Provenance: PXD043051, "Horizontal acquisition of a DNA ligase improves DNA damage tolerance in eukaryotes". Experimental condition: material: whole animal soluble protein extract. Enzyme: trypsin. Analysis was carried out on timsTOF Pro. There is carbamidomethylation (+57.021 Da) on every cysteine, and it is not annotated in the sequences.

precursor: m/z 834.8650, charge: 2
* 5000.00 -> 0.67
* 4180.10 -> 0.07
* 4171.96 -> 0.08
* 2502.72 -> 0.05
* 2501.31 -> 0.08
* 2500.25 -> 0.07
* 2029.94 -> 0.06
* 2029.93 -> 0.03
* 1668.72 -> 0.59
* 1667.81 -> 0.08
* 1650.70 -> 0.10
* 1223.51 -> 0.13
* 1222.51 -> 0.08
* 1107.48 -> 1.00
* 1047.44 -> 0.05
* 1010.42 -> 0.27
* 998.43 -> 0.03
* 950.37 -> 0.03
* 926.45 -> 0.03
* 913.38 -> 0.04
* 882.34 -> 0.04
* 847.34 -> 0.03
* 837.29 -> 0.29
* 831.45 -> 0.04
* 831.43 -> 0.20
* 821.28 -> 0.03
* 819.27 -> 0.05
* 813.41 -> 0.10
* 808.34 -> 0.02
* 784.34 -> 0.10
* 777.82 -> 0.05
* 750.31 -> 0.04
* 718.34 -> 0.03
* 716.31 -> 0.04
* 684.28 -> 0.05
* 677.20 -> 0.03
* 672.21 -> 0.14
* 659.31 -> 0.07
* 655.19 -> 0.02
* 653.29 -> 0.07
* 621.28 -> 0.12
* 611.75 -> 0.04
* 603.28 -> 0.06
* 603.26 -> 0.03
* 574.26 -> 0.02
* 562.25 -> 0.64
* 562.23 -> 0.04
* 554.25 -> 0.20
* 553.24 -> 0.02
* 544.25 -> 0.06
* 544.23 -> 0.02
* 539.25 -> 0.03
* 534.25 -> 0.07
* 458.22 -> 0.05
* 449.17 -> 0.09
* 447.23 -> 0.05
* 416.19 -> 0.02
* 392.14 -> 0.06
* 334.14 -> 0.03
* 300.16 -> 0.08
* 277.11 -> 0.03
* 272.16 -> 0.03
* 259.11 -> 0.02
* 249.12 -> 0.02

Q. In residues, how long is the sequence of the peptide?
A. Peptide length = 14 residues.

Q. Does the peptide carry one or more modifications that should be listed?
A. None.

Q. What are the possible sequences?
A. {"LGEFDPPEMNDYNK": "confident"}

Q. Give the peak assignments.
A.
539.25 y(4)
653.29 y(5)
784.34 y(6)
913.38 y(7)
1010.42 y(8)
1107.48 y(9)
554.25 y(9)²⁺
1222.51 y(10)
611.75 y(10)²⁺
300.16 b(3)
447.23 b(4)
562.25 b(5)
659.31 b(6)
544.25 b(5)-H2O
998.43 b(9)-H2O
272.16 a(3)
1668.72 p
334.14 GEF internal
392.14 EFD internal
449.17 GEFD internal

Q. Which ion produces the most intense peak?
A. m/z 1107.48, ion y(9), the last 9 residues (PPEMNDYNK), charge 1+.

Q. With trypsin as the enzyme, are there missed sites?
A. The peptide contains none.

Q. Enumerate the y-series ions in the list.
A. y4, y5, y6, y7, y8, y9 and y10.